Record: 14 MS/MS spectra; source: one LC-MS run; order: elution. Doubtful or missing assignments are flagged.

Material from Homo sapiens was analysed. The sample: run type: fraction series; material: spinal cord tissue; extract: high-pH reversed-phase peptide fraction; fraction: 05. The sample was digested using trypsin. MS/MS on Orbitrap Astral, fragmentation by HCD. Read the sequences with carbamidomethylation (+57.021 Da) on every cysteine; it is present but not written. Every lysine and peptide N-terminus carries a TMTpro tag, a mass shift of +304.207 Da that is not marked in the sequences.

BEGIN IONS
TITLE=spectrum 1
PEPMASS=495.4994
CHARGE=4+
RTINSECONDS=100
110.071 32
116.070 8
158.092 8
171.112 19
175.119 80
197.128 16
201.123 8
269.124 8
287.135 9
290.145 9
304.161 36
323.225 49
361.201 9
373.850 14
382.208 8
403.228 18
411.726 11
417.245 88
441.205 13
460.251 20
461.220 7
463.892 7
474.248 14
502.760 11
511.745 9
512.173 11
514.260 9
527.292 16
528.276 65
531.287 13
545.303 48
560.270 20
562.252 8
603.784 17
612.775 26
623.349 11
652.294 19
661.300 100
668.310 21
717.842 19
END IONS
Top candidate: PTGSYHGDSDLQLER
Confidence in the match: almost certain
Runners-up: none found
Calculated monoisotopic mass: 1977.9717 Da; Cleavages seen: 9 of 14; Precursor neutral mass: 1977.968 Da; Residues whose order the peaks leave open: P1-H6
Identified fragments:
110.071	immonium H
158.092	y1-NH3+
175.119	y1+
287.135	y2-NH3+
304.161	y2+
417.245	y3+
474.248	b6++
502.760	b7++
527.292	y4-H2O+
528.276	y4-NH3+
545.303	y4+
560.270	b8++
603.784	b9++
652.294	b10-H2O++
661.300	b10++
717.842	b11++

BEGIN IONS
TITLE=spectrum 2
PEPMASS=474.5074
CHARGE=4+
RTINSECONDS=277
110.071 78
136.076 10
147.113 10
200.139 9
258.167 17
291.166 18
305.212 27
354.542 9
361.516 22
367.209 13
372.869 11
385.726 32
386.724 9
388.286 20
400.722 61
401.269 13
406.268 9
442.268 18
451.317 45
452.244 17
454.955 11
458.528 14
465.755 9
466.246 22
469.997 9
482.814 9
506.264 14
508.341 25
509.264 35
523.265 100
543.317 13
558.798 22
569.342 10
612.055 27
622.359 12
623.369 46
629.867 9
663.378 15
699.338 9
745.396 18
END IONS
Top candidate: LNMHMNVQN[Deamidated]GK
Confidence in the match: highly likely
Runners-up: none found
Calculated monoisotopic mass: 1894.0050 Da; Cleavages seen: 7 of 10; Precursor neutral mass: 1894.000 Da; Residues whose order the peaks leave open: L1-M3, V7-Q8
Identified fragments:
110.071	immonium H
305.212	whole tag
400.722	b4++
451.317	y1+
466.246	b5++
469.997	precursor-H2O++++
508.341	y2+
523.265	b6++
623.369	y3+
663.378	b3+

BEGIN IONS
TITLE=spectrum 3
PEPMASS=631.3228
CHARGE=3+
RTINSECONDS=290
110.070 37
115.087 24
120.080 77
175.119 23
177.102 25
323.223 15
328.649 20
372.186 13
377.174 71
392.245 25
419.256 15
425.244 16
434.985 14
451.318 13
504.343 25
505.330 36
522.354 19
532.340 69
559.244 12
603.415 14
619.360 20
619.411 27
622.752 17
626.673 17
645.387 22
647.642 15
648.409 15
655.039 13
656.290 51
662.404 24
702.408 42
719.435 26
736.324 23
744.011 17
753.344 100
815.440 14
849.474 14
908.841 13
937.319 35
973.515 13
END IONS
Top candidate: SIRGFCLPPHCSR at M+1
Confidence in the match: highly likely
Runners-up: none found
Calculated monoisotopic mass: 1889.9677 Da; Cleavages seen: 6 of 12; Precursor neutral mass: 1890.947 Da (M+1 peak); Residues whose order the peaks leave open: R3-L7, H10-S12
Identified fragments:
110.070	immonium H
120.080	immonium F
175.119	y1+
328.649	y5++
377.174	y6++
392.245	b1+
505.330	b2+
559.244	y4+
656.290	y5+
736.324	y6-NH3+
753.344	y6+

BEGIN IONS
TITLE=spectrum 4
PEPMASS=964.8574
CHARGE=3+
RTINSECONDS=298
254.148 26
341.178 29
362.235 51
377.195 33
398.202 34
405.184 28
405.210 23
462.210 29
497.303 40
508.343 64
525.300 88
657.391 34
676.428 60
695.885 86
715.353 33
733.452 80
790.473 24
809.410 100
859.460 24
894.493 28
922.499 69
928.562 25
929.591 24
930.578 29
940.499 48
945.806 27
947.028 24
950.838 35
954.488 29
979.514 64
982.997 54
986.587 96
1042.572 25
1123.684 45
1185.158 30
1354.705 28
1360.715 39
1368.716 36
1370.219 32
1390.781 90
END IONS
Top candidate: GYP[Oxidation]GNIGPVGAAGAP[Oxidation]GPHGPVGPAGK
Confidence in the match: less likely
Runners-up: none found
Precursor neutral mass: 2891.550 Da
Identified fragments:
254.148	internal GPV
362.235	b1+
398.202	internal P[Oxidation]GNI
405.184	internal P[Oxidation]GPH
462.210	internal P[Oxidation]GPHG
497.303	a2+
508.343	y2+
525.300	b2+
676.428	y4+
695.885	y12++
733.452	y5+
809.410	b5+
859.460	y17++
894.493	a6+
922.499	b6+
929.591	y7+
979.514	b7+
986.587	y8+
1042.572	y21++
1390.781	y12+

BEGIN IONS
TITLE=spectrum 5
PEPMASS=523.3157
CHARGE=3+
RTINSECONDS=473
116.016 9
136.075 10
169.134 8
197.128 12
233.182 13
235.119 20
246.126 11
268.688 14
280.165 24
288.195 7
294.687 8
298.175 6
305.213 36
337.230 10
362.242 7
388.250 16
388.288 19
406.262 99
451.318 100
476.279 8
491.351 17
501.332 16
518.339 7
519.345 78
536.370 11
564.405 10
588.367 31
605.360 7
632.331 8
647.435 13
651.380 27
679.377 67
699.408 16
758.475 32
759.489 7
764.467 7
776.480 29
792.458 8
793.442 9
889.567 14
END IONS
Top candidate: TICIET[Dehydrated]IK
Confidence in the match: highly likely
Runners-up: none found
Calculated monoisotopic mass: 1566.9300 Da; Cleavages seen: 7 of 7; Precursor neutral mass: 1566.925 Da; Residues whose order the peaks leave open: none
Identified fragments:
169.134	internal T[Dehydrated]I-CO
197.128	internal T[Dehydrated]I
305.213	whole tag
406.262	b1+
451.318	y1+
491.351	a2+
501.332	b2-H2O+
519.345	b2+
564.405	y2+
647.435	y3+
651.380	a3+
679.377	b3+
758.475	y4-H2O+
764.467	a4+
776.480	y4+
792.458	b4+
889.567	y5+

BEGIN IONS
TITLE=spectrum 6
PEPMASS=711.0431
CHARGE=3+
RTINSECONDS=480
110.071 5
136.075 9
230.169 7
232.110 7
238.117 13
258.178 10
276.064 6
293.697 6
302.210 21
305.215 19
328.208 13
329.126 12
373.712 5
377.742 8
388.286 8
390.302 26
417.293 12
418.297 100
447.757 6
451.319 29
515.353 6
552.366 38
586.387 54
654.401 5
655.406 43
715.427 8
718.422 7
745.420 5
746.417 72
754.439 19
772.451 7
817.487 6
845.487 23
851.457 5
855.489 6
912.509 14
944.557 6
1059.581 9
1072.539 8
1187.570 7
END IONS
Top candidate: LPACVVDCGT[Dehydrated]GYTK
Confidence in the match: highly likely
Runners-up: none found
Calculated monoisotopic mass: 2130.1099 Da; Cleavages seen: 13 of 13; Precursor neutral mass: 2130.107 Da; Residues whose order the peaks leave open: none
Identified fragments:
136.075	immonium Y
276.064	internal DC
305.215	whole tag
329.126	internal PAC
390.302	a1+
418.297	b1+
447.757	y6-H2O++
451.319	y1+
515.353	b2+
552.366	y2+
586.387	b3+
715.427	y3+
718.422	a4+
746.417	b4+
754.439	y4-H2O+
772.451	y4+
817.487	a5+
845.487	b5+
855.489	y5+
912.509	y6+
944.557	b6+
1059.581	b7+
1072.539	y7+
1187.570	y8+

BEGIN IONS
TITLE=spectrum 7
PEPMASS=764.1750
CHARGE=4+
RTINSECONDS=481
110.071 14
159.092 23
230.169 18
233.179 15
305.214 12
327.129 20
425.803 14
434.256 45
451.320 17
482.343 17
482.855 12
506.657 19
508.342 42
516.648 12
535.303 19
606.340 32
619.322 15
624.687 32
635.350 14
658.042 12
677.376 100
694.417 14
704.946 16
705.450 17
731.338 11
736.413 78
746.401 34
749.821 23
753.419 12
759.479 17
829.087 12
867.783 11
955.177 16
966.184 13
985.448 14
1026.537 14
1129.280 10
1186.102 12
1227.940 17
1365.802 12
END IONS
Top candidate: IKLPQGYHPNDVEEEWGK at M+2
Confidence in the match: highly likely
Runners-up: none found
Calculated monoisotopic mass: 3050.6647 Da; Cleavages seen: 7 of 17; Precursor neutral mass: 3052.671 Da (M+2 peak); Residues whose order the peaks leave open: I1-K2, P4-Y7, H8-D11, V12-E15
Identified fragments:
110.071	immonium H
159.092	immonium W
305.214	whole tag
327.129	internal PND
425.803	b2++
451.320	y1+
482.343	b3++
508.342	y2+
624.687	b11+++
694.417	y3+
704.946	b7++
705.450	b7++ isotope
867.783	b17+++

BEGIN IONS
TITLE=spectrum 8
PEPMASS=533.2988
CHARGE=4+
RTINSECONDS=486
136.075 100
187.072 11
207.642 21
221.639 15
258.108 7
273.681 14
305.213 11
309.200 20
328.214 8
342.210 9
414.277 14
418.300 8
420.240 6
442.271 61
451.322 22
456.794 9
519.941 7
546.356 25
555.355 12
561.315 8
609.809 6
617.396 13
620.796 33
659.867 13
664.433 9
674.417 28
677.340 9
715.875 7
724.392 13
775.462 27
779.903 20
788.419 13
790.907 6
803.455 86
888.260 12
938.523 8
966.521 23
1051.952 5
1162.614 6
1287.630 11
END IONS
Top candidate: HLQEYQDLLNVK + a sodium ion in place of a proton (+21.982 Da) (site open)
Confidence in the match: highly likely
Runners-up: none found
Precursor neutral mass: 2129.166 Da
Identified fragments:
136.075	immonium Y
221.639	b1++
258.108	internal QE
305.213	whole tag
342.210	b3++
414.277	a1+
442.271	b1+
451.322	y1+
555.355	b2+
620.796	b7++
659.867	y8++
664.433	y3+
677.340	b8++
715.875	y9-NH3++
724.392	y9++
779.903	y10-NH3++
788.419	y10++
790.907	b10++

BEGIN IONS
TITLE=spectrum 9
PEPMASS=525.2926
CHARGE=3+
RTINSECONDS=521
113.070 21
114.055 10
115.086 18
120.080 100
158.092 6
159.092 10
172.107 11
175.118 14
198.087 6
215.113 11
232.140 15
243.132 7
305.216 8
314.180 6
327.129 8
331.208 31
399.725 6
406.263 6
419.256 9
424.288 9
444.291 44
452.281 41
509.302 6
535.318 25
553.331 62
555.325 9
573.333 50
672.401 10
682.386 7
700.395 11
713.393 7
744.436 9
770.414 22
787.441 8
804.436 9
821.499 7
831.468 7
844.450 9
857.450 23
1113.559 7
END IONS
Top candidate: FTFSGRELVGR at M+1
Confidence in the match: highly likely
Runners-up: none found
Calculated monoisotopic mass: 1571.8745 Da; Cleavages seen: 9 of 10; Precursor neutral mass: 1572.856 Da (M+1 peak); Residues whose order the peaks leave open: S4-G5
Identified fragments:
120.080	immonium F
158.092	y1-NH3+
175.118	y1+
215.113	y2-NH3+
232.140	y2+
243.132	internal EL
305.216	whole tag
314.180	y3-NH3+
331.208	y3+
424.288	a1+
444.291	y4+
452.281	b1+
535.318	b2-H2O+
553.331	b2+
555.325	y5-H2O+
573.333	y5+
672.401	a3+
682.386	b3-H2O+
700.395	b3+
844.450	b5+

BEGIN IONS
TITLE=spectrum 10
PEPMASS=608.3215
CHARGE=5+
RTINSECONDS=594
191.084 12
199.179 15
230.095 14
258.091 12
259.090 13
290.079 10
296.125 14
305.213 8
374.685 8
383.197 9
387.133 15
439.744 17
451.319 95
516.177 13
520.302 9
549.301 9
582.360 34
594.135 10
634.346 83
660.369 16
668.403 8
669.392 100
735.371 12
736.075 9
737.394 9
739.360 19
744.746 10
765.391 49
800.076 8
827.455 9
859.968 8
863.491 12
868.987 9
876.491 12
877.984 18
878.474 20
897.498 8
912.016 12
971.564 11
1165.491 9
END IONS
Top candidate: AGSNMLLIGVHGPTTPCEEVSMK at M+1
Confidence in the match: highly likely
Runners-up: none found
Calculated monoisotopic mass: 3035.5739 Da; Cleavages seen: 8 of 22; Precursor neutral mass: 3036.571 Da (M+1 peak); Residues whose order the peaks leave open: A1-S3, L7-E18, E19-V20
Identified fragments:
230.095	internal PC-CO
258.091	internal PC
259.090	internal EE
290.079	internal CE
305.213	whole tag
387.133	internal PCE
451.319	y1+
516.177	internal PCEE
520.302	b3+
582.360	y2+
634.346	b4+
669.392	y3+
737.394	a5+
765.391	b5+
878.474	b6+
897.498	y5+

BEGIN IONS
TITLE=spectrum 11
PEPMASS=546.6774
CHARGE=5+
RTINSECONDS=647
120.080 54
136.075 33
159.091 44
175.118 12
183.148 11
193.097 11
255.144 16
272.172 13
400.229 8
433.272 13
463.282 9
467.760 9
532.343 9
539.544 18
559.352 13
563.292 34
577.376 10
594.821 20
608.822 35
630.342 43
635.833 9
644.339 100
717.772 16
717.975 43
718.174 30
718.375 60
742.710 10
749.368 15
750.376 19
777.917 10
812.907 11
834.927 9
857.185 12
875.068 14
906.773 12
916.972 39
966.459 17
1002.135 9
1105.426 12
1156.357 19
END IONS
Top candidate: GTWERPGGAAPLGYDFWYQPR at M+1
Confidence in the match: almost certain
Runners-up: none found
Calculated monoisotopic mass: 2727.3519 Da; Cleavages seen: 11 of 20; Precursor neutral mass: 2728.351 Da (M+1 peak); Residues whose order the peaks leave open: G1-T2, W3-R5, P6-A9, P11-G13, Y14-D15
Identified fragments:
120.080	immonium F
136.075	immonium Y
159.091	immonium W
175.118	y1+
255.144	y2-NH3+
272.172	y2+
400.229	y3+
463.282	b2+
467.760	b5++
563.292	y4+
608.822	b9++
635.833	b10-NH3++
644.339	b10++
749.368	y5+
750.376	y5+ isotope
777.917	b13++
916.972	b15++

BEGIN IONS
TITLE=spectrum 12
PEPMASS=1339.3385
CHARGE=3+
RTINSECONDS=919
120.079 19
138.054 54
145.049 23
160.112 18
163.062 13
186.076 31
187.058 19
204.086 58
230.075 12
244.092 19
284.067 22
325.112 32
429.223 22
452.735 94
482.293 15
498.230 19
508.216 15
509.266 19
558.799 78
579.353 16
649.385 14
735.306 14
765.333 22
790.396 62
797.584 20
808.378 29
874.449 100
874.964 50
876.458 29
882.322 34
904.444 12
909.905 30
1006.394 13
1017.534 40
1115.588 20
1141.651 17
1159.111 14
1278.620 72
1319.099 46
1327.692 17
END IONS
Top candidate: unassigned
Precursor neutral mass: 4014.994 Da

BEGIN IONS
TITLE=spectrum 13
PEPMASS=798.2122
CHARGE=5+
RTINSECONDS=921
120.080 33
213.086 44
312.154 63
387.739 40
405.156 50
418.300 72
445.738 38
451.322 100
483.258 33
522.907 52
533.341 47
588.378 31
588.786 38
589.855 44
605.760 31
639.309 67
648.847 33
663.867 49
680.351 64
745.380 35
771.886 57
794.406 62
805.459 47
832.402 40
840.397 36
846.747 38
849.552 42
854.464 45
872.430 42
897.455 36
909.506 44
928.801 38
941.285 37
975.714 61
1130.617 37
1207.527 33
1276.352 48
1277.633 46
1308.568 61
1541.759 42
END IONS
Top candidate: LNQNDQLLSVPDVINCLTTTYDGLEQM[Oxidation]HK at M+3
Confidence in the match: highly likely
Runners-up: none found
Calculated monoisotopic mass: 3983.0265 Da; Cleavages seen: 7 of 28; Precursor neutral mass: 3986.025 Da (M+3 peak); Residues whose order the peaks leave open: N2-L7, L8-L17, T20-Y21, D22-M27
Identified fragments:
418.300	b1+
451.322	y1+
588.378	y2+
872.430	y12++
1130.617	b7+
1277.633	y8+
1541.759	y10+

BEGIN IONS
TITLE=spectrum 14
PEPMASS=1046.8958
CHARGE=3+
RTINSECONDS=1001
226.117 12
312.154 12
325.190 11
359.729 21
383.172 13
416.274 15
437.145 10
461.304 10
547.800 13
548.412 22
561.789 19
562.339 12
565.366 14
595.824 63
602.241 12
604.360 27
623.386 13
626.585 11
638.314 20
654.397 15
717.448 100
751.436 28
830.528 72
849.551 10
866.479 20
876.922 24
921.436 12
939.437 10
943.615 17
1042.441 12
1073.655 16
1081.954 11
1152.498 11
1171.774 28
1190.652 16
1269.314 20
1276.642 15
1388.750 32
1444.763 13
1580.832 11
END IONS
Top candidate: GEILLLECFAEGLPTPQVDWNK at M+1
Confidence in the match: highly likely
Runners-up: none found
Calculated monoisotopic mass: 3136.6764 Da; Cleavages seen: 9 of 21; Precursor neutral mass: 3137.666 Da (M+1 peak); Residues whose order the peaks leave open: G1-I3, E7-L13, P14-T15, P16-V18, N21-K22
Identified fragments:
226.117	internal PQ
565.366	y2+
595.824	y7++
604.360	b3+
638.314	internal PTPQVD
717.448	b4+
751.436	y3+
830.528	b5+
866.479	y4+
943.615	b6+
1190.652	y7+
1388.750	y9+